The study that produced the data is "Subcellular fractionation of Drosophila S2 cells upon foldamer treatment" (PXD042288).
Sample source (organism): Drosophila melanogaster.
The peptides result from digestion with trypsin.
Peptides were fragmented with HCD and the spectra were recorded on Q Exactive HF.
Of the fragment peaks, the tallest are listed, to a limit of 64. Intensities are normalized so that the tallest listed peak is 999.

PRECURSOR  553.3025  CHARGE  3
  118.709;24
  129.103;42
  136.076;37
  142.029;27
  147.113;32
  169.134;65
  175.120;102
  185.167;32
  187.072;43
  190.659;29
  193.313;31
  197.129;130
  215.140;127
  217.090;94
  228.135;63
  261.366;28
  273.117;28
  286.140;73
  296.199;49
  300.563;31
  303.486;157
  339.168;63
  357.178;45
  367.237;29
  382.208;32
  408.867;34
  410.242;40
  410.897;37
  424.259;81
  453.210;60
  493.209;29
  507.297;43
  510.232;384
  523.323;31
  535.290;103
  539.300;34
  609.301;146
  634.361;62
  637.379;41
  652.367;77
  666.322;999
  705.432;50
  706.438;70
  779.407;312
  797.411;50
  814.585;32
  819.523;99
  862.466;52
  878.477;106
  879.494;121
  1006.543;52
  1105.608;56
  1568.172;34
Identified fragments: [(175.120, "y1"), (453.210, "y3"), (510.232, "y4"), (609.301, "y5"), (666.322, "y6"), (779.407, "y7"), (878.477, "y8"), (1006.543, "y9"), (1105.608, "y10"), (357.178, "b3"), (652.367, "b6"), (879.494, "b8"), (273.117, "y2-NH3"), (493.209, "y4-NH3"), (339.168, "b3-H2O"), (535.290, "b5-H2O"), (634.361, "b6-H2O"), (862.466, "b8-NH3"), (215.140, "a2"), (169.134, "internal PV-CO"), (197.129, "internal PV"), (228.135, "internal IN"), (296.199, "internal PVV"), (410.242, "internal NPVV"), (424.259, "internal INPV"), (523.323, "internal PVVQV"), (136.076, "Imm-Y")]
Proposed peptide: EINPVVQVLGVGYDR
Confidence: 0.99
Also possible: none
Modifications: none
Molecular formula: C74H120N20O23
Mass error: +1.3 ppm
Share of listed intensity explained: 74%
Cleavages seen: 10 of 14